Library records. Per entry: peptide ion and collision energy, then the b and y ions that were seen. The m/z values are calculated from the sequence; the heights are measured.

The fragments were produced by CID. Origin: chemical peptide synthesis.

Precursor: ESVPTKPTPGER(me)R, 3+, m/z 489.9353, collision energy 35
1) 413.730: I = 4 y7++
2) 469.253: I = 23 b9++
3) 477.778: I = 100 y8++
4) 528.301: I = 2 y9++
5) 576.828: I = 40 y10++
6) 626.362: I = 2 y11++

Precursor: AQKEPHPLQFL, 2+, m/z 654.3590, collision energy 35
1) 200.103: I = 10 b2
2) 277.650: I = 1 b5++
3) 279.170: I = 11 y2
4) 328.198: I = 10 b3
5) 346.180: I = 2 b6++
6) 377.716: I = 1 y6++
7) 394.706: I = 1 b7++
8) 407.229: I = 10 y3
9) 426.242: I = 2 y7++
10) 451.248: I = 5 b8++
11) 457.241: I = 53 b4
12) 490.764: I = 2 y8++
13) 515.277: I = 44 b9++
14) 520.313: I = 4 y4
15) 554.811: I = 57 y9++
16) 588.812: I = 87 b10++
17) 617.366: I = 100 y5
18) 618.840: I = 40 y10++
19) 691.352: I = 92 b6
20) 754.425: I = 13 y6
21) 788.405: I = 4 b7
22) 851.477: I = 81 y7
23) 901.489: I = 25 b8
24) 980.520: I = 30 y8
25) 1029.548: I = 20 b9
26) 1108.615: I = 46 y9
27) 1176.616: I = 1 b10

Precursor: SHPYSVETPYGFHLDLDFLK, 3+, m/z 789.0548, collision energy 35
1) 225.098: I = 3 b2
2) 407.265: I = 2 y3
3) 500.777: I = 2 y8++
4) 635.376: I = 2 y5
5) 732.880: I = 4 y12++
6) 750.403: I = 1 y6
7) 751.839: I = 2 b13++
8) 847.925: I = 2 y14++
9) 863.487: I = 2 y7
10) 897.459: I = 2 y15++
11) 940.975: I = 6 y16++
12) 979.950: I = 3 b17++
13) 1000.546: I = 2 y8
14) 1022.507: I = 3 y17++
15) 1053.484: I = 2 b18++
16) 1071.033: I = 100 y18++
17) 1110.026: I = 2 b19++
18) 1204.636: I = 1 y10
19) 1464.752: I = 3 y12
20) 1565.800: I = 1 y13

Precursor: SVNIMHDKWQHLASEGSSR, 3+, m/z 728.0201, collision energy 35
1) 262.151: I = 2 y2
2) 268.127: I = 2 y5++
3) 301.151: I = 8 b3
4) 311.643: I = 1 y6++
5) 341.671: I = 3 b6++
6) 347.162: I = 2 y7++
7) 349.183: I = 1 y3
8) 399.184: I = 2 b7++
9) 403.704: I = 2 y8++
10) 406.204: I = 9 y4
11) 414.235: I = 6 b4
12) 463.232: I = 5 b8++
13) 472.233: I = 9 y9++
14) 535.247: I = 7 y5
15) 536.263: I = 4 y10++
16) 545.275: I = 5 b5
17) 556.271: I = 5 b9++
18) 620.301: I = 8 b10++
19) 622.279: I = 28 y6
20) 629.302: I = 13 y11++
21) 682.334: I = 20 b6
22) 688.830: I = 31 b11++
23) 693.316: I = 100 y7
24) 745.372: I = 36 b12++
25) 750.863: I = 16 y13++
26) 780.891: I = 29 b13++
27) 797.361: I = 19 b7
28) 806.400: I = 31 y8
29) 819.393: I = 47 y14++
30) 824.407: I = 8 b14++
31) 884.913: I = 62 y15++
32) 888.928: I = 14 b15++
33) 917.439: I = 7 b16++
34) 925.456: I = 7 b8
35) 941.455: I = 17 y16++
36) 943.459: I = 17 y9
37) 960.955: I = 24 b17++
38) 998.476: I = 33 y17++
39) 1004.471: I = 7 b18++
40) 1048.010: I = 2 y18++
41) 1071.518: I = 2 y10
42) 1111.535: I = 2 b9
43) 1239.594: I = 5 b10
44) 1257.597: I = 2 y11
45) 1385.692: I = 1 y12

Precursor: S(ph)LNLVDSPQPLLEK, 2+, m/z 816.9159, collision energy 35
1) 276.155: I = 6 y2
2) 281.090: I = 2 b2
3) 389.239: I = 6 y3
4) 395.133: I = 13 b3
5) 508.217: I = 20 b4
6) 599.376: I = 37 y5
7) 607.285: I = 25 b5
8) 676.875: I = 5 y12++
9) 722.312: I = 12 b6
10) 727.435: I = 2 y6
11) 824.488: I = 14 y7
12) 911.520: I = 32 y8
13) 1026.547: I = 100 y9
14) 1034.455: I = 8 b9
15) 1125.615: I = 33 y10
16) 1238.699: I = 9 y11
17) 1244.592: I = 3 b11
18) 1357.676: I = 7 b12
19) 1486.719: I = 4 b13

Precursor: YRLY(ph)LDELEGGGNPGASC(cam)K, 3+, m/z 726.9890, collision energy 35
1) 307.143: I = 5 y2
2) 310.147: I = 14 y6++
3) 338.646: I = 1 b4++
4) 367.169: I = 3 y7++
5) 394.175: I = 21 y3
6) 395.188: I = 5 b5++
7) 395.679: I = 3 y8++
8) 424.190: I = 3 y9++
9) 452.701: I = 20 y10++
10) 465.213: I = 6 y4
11) 517.223: I = 21 y11++
12) 522.234: I = 6 y5
13) 573.765: I = 38 y12++
14) 619.287: I = 76 y6
15) 638.286: I = 36 y13++
16) 666.797: I = 39 b10++
17) 676.285: I = 8 b4
18) 695.308: I = 44 b11++
19) 695.799: I = 30 y14++
20) 733.330: I = 5 y7
21) 752.341: I = 1 y15++
22) 780.840: I = 100 b13++
23) 789.370: I = 10 b5
24) 790.351: I = 26 y8
25) 829.367: I = 6 b14++
26) 847.373: I = 30 y9
27) 857.877: I = 11 b15++
28) 873.856: I = 1 y16++
29) 893.396: I = 46 b16++
30) 904.396: I = 64 y10
31) 930.398: I = 2 y17++
32) 936.912: I = 22 b17++
33) 1008.448: I = 8 y18++
34) 1016.927: I = 15 b18++
35) 1033.439: I = 32 y11
36) 1146.523: I = 14 y12
37) 1275.566: I = 13 y13
38) 1332.587: I = 2 b10
39) 1446.630: I = 2 b12
40) 1560.673: I = 5 b13

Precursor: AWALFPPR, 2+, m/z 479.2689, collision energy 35
1) 258.124: I = 46 b2
2) 258.650: I = 6 y4++
3) 272.172: I = 3 y2
4) 329.161: I = 36 b3
5) 350.711: I = 3 y6++
6) 369.224: I = 100 y3
7) 442.245: I = 60 b4
8) 443.750: I = 15 y7++
9) 516.293: I = 83 y4
10) 589.313: I = 74 b5
11) 629.377: I = 35 y5
12) 686.366: I = 2 b6
13) 700.414: I = 68 y6

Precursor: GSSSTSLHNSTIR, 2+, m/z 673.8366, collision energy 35
1) 288.203: I = 3 y2
2) 364.196: I = 4 y6++
3) 379.177: I = 3 b8++
4) 389.251: I = 6 y3
5) 420.173: I = 2 b5
6) 436.199: I = 2 b9++
7) 464.254: I = 6 y8++
8) 476.283: I = 20 y4
9) 507.205: I = 2 b6
10) 514.778: I = 16 y9++
11) 558.294: I = 29 y10++
12) 586.781: I = 1 b12++
13) 590.326: I = 55 y5
14) 601.810: I = 44 y11++
15) 620.289: I = 6 b7
16) 645.326: I = 6 y12++
17) 727.385: I = 100 y6
18) 757.348: I = 26 b8
19) 840.469: I = 32 y7
20) 871.390: I = 12 b9
21) 927.501: I = 43 y8
22) 958.422: I = 5 b10
23) 1028.548: I = 14 y9
24) 1059.470: I = 3 b11
25) 1115.580: I = 6 y10
26) 1172.554: I = 10 b12
27) 1202.612: I = 1 y11

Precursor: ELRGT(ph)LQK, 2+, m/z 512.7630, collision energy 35
1) 147.113: I = 4 y1
2) 243.134: I = 5 b2
3) 275.171: I = 7 y2
4) 285.138: I = 2 y4++
5) 313.649: I = 2 y5++
6) 388.255: I = 42 y3
7) 391.700: I = 8 y6++
8) 399.235: I = 72 b3
9) 439.710: I = 4 b7++
10) 448.242: I = 100 y7++
11) 456.257: I = 31 b4
12) 569.269: I = 3 y4
13) 626.291: I = 11 y5
14) 637.271: I = 8 b5
15) 750.355: I = 6 b6
16) 782.392: I = 6 y6
17) 878.413: I = 30 b7
18) 895.476: I = 4 y7

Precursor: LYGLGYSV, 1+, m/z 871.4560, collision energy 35
1) 277.155: I = 2 b2
2) 334.176: I = 13 b3
3) 368.182: I = 3 y3
4) 425.203: I = 4 y4
5) 447.260: I = 7 b4
6) 504.282: I = 23 b5
7) 538.287: I = 12 y5
8) 595.309: I = 52 y6
9) 667.345: I = 100 b6
10) 754.377: I = 38 b7
11) 758.372: I = 7 y7

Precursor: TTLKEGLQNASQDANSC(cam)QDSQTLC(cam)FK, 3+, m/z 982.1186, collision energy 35
1) 294.181: I = 10 y2
2) 316.187: I = 1 b3
3) 372.219: I = 2 b7++
4) 436.248: I = 4 b8++
5) 444.282: I = 4 b4
6) 454.212: I = 100 y3
7) 493.269: I = 4 b9++
8) 499.734: I = 3 y8++
9) 528.788: I = 5 b10++
10) 563.763: I = 4 y9++
11) 567.296: I = 34 y4
12) 572.304: I = 3 b11++
13) 573.324: I = 10 b5
14) 630.346: I = 6 b6
15) 636.333: I = 7 b12++
16) 643.779: I = 10 y10++
17) 668.344: I = 62 y5
18) 687.295: I = 15 y11++
19) 693.847: I = 15 b13++
20) 729.365: I = 15 b14++
21) 743.430: I = 24 b7
22) 744.316: I = 21 y12++
23) 779.835: I = 20 y13++
24) 786.387: I = 21 b15++
25) 796.402: I = 26 y6
26) 829.903: I = 23 b16++
27) 837.348: I = 13 y14++
28) 871.488: I = 34 b8
29) 883.434: I = 58 y7
30) 901.378: I = 28 y15++
31) 909.918: I = 17 b17++
32) 944.894: I = 32 y16++
33) 973.947: I = 12 b18++
34) 985.531: I = 3 b9
35) 998.461: I = 51 y8
36) 1031.461: I = 34 b19++
37) 1037.434: I = 28 y18++
38) 1056.568: I = 49 b10
39) 1074.977: I = 18 b20++
40) 1101.463: I = 14 y19++
41) 1126.520: I = 44 y9
42) 1139.006: I = 24 b21++
43) 1143.600: I = 22 b11
44) 1158.005: I = 9 y20++
45) 1186.516: I = 15 y21++
46) 1189.530: I = 23 b22++
47) 1246.072: I = 54 b23++
48) 1251.037: I = 9 y22++
49) 1271.659: I = 27 b12
50) 1286.550: I = 50 y10
51) 1315.084: I = 6 y23++
52) 1326.087: I = 34 b24++
53) 1371.626: I = 5 y24++
54) 1373.582: I = 60 y11
55) 1386.686: I = 20 b13
56) 1399.621: I = 23 b25++
57) 1457.723: I = 18 b14
58) 1487.625: I = 32 y12
59) 1558.662: I = 9 y13
60) 1571.766: I = 14 b15
61) 1658.798: I = 7 b16
62) 1673.689: I = 13 y14
63) 1801.748: I = 1 y15
64) 1818.829: I = 2 b17
65) 1888.780: I = 1 y16

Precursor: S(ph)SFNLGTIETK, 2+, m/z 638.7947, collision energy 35
1) 248.160: I = 21 y2
2) 255.038: I = 3 b2
3) 377.203: I = 28 y3
4) 381.224: I = 1 y7++
5) 490.287: I = 29 y4
6) 511.779: I = 3 y9++
7) 516.149: I = 8 b4
8) 555.295: I = 4 y10++
9) 591.335: I = 42 y5
10) 629.233: I = 67 b5
11) 648.356: I = 100 y6
12) 686.255: I = 1 b6
13) 761.440: I = 23 y7
14) 787.302: I = 3 b7
15) 875.483: I = 14 y8
16) 900.386: I = 3 b8
17) 1022.552: I = 8 y9
18) 1029.429: I = 6 b9
19) 1130.477: I = 1 b10